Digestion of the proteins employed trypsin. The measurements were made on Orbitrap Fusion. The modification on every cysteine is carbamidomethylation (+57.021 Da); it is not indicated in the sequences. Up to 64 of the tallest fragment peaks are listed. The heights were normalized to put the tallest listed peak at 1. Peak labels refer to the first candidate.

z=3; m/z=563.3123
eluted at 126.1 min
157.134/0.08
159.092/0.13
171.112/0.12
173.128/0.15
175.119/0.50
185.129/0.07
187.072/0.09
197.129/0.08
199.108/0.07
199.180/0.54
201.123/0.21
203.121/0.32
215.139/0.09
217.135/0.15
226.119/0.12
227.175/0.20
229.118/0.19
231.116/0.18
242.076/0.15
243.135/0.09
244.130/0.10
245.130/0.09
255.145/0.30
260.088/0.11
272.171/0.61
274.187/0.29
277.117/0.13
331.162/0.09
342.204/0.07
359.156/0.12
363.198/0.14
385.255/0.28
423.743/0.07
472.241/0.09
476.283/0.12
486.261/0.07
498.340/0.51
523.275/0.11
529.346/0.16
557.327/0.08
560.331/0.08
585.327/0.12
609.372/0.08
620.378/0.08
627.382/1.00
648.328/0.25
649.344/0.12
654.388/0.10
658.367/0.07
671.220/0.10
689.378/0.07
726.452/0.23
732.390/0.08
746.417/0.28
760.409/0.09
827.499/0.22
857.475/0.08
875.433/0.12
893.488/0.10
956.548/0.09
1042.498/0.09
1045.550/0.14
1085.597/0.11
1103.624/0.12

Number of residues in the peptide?
Peptide length = 15 residues.

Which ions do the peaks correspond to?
{"y1 +R": 175.119, "y2 +P": 272.171, "y3 +I": 385.255, "y4 +L": 498.340, "y5 +E": 627.382, "y6 +V": 726.452, "y7 +T": 827.499, "y8 +E": 956.548, "y9 +F": 1103.624, "b2 +LL": 227.175, "b3 +D": 342.204, "b5 +SG": 486.261, "b6 +V": 585.327, "b7 +F": 732.390, "y2-NH3": 255.145, "y5-H2O": 609.372, "y9-H2O": 1085.597, "a2": 199.180, "a6": 557.327, "TV-CO internal": 173.128, "TV internal": 201.123, "EL-CO internal": 215.139, "SGV-H2O internal": 226.119, "LD internal": 229.118, "DSG-H2O internal": 242.076, "EL internal": 243.135, "SGV internal": 244.130, "DSG internal": 260.088, "FE internal": 277.117, "DSGV internal": 359.156}

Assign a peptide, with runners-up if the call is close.
1. LLDSGVFETVELIPR, almost certain, 99%

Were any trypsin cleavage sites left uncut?
No site was missed.

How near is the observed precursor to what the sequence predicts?
The mass error is -2.5 ppm, as the calculated m/z is 563.3137.

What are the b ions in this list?
b2, b3, b5, b6 and b7.

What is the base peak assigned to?
The peak at m/z 627.382 comes from y5, that is, the last 5 residues (ELIPR), charge 1+.